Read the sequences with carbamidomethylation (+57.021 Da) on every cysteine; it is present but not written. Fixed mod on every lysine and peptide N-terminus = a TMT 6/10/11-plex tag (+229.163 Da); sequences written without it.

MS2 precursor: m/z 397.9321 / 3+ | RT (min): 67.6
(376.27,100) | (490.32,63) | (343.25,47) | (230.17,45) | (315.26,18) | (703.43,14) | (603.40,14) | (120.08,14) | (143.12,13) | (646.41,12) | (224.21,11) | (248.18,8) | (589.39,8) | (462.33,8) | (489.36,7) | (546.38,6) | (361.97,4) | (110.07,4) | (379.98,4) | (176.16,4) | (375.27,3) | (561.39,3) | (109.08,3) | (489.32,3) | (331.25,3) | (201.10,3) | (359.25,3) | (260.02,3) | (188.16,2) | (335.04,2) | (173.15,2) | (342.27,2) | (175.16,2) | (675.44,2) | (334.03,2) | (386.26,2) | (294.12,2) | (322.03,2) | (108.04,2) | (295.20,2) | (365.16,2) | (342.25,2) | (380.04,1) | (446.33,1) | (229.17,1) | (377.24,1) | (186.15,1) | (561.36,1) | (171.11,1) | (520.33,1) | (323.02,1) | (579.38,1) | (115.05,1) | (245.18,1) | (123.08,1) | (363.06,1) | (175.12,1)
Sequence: IFVGGIK, unlikely, 35%; LFVGGIK, unlikely, 30%; LFVGGLK, unlikely, 30%
Observed mass: 1190.774 Da
Annotation for the first candidate:
(376.27,100) y1 | (490.32,63) b2 | (343.25,47) b1 | (230.17,45) tag ion | (315.26,18) a1 | (703.43,14) b5 | (603.40,14) y4 | (120.08,14) imm. F | (143.12,13) internal GI-CO | (646.41,12) b4 | (224.21,11) unassigned | (248.18,8) unassigned | (589.39,8) b3 | (462.33,8) a2 | (489.36,7) y2 | (546.38,6) y3 | (361.97,4) unassigned | (110.07,4) unassigned | (379.98,4) unassigned | (176.16,4) unassigned | (375.27,3) unassigned | (561.39,3) a3 | (109.08,3) unassigned | (489.32,3) unassigned | (331.25,3) unassigned | (201.10,3) unassigned | (359.25,3) y1-NH3 | (260.02,3) unassigned | (188.16,2) unassigned | (335.04,2) unassigned | (173.15,2) unassigned | (342.27,2) unassigned | (175.16,2) unassigned | (675.44,2) a5 | (334.03,2) unassigned | (386.26,2) unassigned | (294.12,2) unassigned | (322.03,2) unassigned | (108.04,2) unassigned | (295.20,2) unassigned | (365.16,2) unassigned | (342.25,2) unassigned | (380.04,1) unassigned | (446.33,1) unassigned | (229.17,1) unassigned | (377.24,1) unassigned | (186.15,1) unassigned | (561.36,1) unassigned | (171.11,1) internal GI | (520.33,1) unassigned | (323.02,1) unassigned | (579.38,1) unassigned | (115.05,1) internal GG | (245.18,1) y2++ | (123.08,1) unassigned | (363.06,1) unassigned | (175.12,1) unassigned

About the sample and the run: The sample was taken from Mus musculus. The sample: material: CD4+ T cell blasts; extract: streptavidin affinity purification; mixed: p110δ-AviTag vs control pull-down, unstimulated vs TCR-stimulated. Protease used: trypsin. For these measurements the instrument was Q Exactive Plus and fragmentation was done by HCD.